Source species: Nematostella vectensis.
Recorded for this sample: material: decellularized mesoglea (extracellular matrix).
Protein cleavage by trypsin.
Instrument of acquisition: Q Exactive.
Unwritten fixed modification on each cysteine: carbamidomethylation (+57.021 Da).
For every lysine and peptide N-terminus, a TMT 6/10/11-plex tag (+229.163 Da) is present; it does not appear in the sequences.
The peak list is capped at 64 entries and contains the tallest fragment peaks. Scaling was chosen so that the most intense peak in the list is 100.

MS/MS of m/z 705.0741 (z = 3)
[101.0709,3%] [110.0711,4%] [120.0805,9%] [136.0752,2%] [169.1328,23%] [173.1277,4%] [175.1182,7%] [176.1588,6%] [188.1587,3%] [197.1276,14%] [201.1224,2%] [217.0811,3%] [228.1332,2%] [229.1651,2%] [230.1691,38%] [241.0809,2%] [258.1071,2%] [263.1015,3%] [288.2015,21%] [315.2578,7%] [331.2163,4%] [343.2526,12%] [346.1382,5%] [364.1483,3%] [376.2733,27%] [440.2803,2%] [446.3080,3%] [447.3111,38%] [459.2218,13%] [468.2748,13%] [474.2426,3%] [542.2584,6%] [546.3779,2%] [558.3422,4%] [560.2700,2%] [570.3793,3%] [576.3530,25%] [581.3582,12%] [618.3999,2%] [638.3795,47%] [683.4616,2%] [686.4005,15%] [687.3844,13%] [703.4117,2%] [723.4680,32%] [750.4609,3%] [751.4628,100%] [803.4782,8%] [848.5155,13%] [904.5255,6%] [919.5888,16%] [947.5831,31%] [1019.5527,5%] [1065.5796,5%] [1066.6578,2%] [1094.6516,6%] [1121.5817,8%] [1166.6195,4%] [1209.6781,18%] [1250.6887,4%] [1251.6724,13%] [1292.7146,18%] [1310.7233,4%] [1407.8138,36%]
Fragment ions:
mz,ion
376.2733,y1 +K
447.3111,y2 +A
576.3530,y3 +E
803.4782,y5 +VQ
904.5255,y6 +T
1019.5527,y7 +D
1166.6195,y8 +F
331.2163,b1 +T
468.2748,b2 +H
581.3582,b3 +L
638.3795,b4 +G
751.4628,b5 +L
848.5155,b6 +P
947.5831,b7 +V
1094.6516,b8 +F
1209.6781,b9 +D
1310.7233,b10 +T
558.3422,y3-H2O
686.4005,y4-H2O
687.3844,y4-NH3
1292.7146,b10-H2O
440.2803,a2
723.4680,a5
919.5888,a7
1066.6578,a8
169.1328,internal-PV-CO
173.1277,internal-TV-CO
197.1276,internal-PV
201.1224,internal-TV
217.0811,internal-DT
228.1332,internal-VQ
258.1071,internal-QE
263.1015,internal-FD
346.1382,internal-FDT-H2O
364.1483,internal-FDT
459.2218,internal-PVFD
560.2700,internal-PVFDT
101.0709,imm. Q
110.0711,imm. H
120.0805,imm. F
230.1691,cleaved tag
Assignment: THLGLPVFDTVQEAK
Posterior probability: 0.99
Explained intensity: 79%
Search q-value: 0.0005
Protein: Succinate--CoA ligase [ADP/GDP-forming] subunit alpha, mitochondrial (NEMVEDRAFT_v1g246109, A7SLY9)
Residues: 74-88
Protein's organism: Nematostella vectensis
Observed mass: 2112.200 Da